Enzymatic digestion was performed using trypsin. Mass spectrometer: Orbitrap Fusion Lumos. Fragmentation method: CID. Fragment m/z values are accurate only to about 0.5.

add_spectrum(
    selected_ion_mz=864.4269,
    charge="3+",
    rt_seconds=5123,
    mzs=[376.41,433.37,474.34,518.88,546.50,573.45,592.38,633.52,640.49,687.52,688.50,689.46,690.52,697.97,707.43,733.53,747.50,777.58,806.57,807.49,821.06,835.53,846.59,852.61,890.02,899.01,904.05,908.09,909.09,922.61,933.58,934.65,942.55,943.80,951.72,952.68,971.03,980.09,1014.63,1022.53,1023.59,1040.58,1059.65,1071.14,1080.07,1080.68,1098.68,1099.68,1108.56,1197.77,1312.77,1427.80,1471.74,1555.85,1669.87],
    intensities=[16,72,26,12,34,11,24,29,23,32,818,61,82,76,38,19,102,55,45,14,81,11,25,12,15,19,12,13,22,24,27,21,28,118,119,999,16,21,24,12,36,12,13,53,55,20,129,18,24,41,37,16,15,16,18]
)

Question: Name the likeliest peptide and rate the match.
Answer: [TMT6plex]-EDVDPHNGADDVFSSSGSLGK[TMT6plex]
Conf.: high

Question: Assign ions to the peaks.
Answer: 376.41 [y(1)], 433.37 [y(2)], 546.50 [y(3)], 633.52 [y(4)], 690.52 [y(5)], 777.58 [y(6)], 1098.68 [y(9)], 1197.77 [y(10)], 1312.77 [y(11)], 1427.80 [y(12)], 1555.85 [y(14)], 1669.87 [y(15)], 952.68 [y(17)^2+], 474.34 [b(2)], 573.45 [b(3)], 688.50 [b(4)], 922.61 [b(6)], 640.49 [b(10)^2+], 697.97 [b(11)^2+], 747.50 [b(12)^2+], 821.06 [b(13)^2+], 980.09 [b(17)^2+], 1023.59 [b(18)^2+], 1080.07 [b(19)^2+], 846.59 [y(7)-18], 933.58 [y(8)-18], 943.80 [y(17)-18^2+], 942.55 [b(16)-18^2+], 1014.63 [b(18)-18^2+], 1071.14 [b(19)-18^2+], 951.72 [b(16)^2+ or y(8)], 689.46 [b(4) M+1], 1099.68 [y(9) M+1]

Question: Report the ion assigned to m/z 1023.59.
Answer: Ion: b(18)^2+. m/z: 1023.59. Corresponds to the first 18 residues (EDVDPHNGADDVFSSSGS), charge 2+.